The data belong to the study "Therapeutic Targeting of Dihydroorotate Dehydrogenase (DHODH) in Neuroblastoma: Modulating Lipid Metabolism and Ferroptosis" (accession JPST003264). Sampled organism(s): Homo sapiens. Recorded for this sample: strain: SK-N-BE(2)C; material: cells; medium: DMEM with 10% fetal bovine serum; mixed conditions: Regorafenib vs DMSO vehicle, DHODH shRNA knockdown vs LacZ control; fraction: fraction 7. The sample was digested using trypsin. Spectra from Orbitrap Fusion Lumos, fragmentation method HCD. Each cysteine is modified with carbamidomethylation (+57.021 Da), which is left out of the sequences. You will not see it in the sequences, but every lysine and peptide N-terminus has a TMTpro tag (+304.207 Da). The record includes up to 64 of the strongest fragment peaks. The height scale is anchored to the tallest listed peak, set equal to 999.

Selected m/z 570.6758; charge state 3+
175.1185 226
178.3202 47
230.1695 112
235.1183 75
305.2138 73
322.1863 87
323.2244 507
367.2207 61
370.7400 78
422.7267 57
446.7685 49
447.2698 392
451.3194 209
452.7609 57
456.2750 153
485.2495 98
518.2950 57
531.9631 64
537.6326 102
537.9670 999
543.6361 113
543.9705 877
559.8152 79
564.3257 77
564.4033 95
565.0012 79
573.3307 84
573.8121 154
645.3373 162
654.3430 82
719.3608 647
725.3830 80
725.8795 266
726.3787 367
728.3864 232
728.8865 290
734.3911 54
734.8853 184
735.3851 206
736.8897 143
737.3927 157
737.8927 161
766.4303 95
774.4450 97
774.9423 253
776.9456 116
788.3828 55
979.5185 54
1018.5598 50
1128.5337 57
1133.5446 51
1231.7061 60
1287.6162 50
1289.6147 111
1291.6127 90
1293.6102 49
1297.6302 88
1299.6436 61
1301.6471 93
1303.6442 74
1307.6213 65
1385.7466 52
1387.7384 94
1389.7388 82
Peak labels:
m/z 451.3194: y1
m/z 564.4033: y2
m/z 452.7609: b6^2
m/z 1018.5598: b7
m/z 573.8121: b8^2
m/z 1231.7061: y9-18
m/z 565.0012: precursor-17^3
m/z 305.2138: cleaved tag
Candidates: {"RGSIGENQIK": "very likely"}
Modifications: only the fixed ones
Elemental formula: C61[13C]14H130N18[15N]4O22
Precursor mass error: -1.5 ppm
Bond coverage: 4 of 9
From protein: Isoform 4 of Caldesmon (CALD1, Q05682-4)
Species: Homo sapiens
Order taken from the database: R1-E6